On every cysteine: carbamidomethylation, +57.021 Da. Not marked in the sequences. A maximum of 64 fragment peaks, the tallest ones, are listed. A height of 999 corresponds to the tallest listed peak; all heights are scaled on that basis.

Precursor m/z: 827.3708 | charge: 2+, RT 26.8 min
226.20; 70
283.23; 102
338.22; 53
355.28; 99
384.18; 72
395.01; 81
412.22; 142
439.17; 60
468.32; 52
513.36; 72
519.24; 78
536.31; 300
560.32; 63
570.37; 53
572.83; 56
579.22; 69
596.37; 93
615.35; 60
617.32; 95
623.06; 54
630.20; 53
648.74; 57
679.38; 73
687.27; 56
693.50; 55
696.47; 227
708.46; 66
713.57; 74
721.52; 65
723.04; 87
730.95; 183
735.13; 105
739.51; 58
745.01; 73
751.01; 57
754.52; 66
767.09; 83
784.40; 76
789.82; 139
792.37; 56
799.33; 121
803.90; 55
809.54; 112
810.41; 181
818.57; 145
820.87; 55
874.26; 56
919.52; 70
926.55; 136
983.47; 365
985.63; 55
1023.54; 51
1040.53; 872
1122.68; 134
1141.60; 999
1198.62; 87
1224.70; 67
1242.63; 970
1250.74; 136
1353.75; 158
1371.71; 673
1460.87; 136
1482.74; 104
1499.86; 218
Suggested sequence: GPQETTGGVMCPTYR, almost certain
Precursor error: -1.0 ppm
Backbone bonds with an ion: 11 of 14
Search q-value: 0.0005
Measured neutral mass: 1652.727 Da
Identified fragments: 338.22 y2+; 439.17 y3+; 536.31 y4+; 696.47 y5+; 926.55 y7+; 983.47 y8+; 1040.53 y9+; 1141.60 y10+; 1242.63 y11+; 1371.71 y12+; 1499.86 y13+; 283.23 b3+; 412.22 b4+; 513.36 b5+; 519.24 y4-NH3+; 679.38 y5-NH3+; 1023.54 y9-NH3+; 1224.70 y11-H2O+; 1353.75 y12-H2O+; 1482.74 y13-NH3+; 596.37 b6-H2O+; 809.54 b9-H2O+; 1198.62 b12-NH3+; 384.18 a4+; 810.41 b9-NH3+ or y6-NH3+; 818.57 precursor-H2O++

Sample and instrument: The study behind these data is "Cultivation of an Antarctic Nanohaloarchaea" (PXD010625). Conditions of this sample: run type: fraction series; organism: Candidatus Nanohaloarchaeum antarcticus with Halorubrum lacusprofundi (enrichment co-culture); material: cells (whole cell protein extract); extract: SDS-PAGE gel slice, in-gel trypsin digest; fraction: gel slice 175-315 kDa. The sample was digested using trypsin. MS used: Orbitrap Fusion Lumos. Fragments were measured at unit resolution, so match them within 0.5 m/z.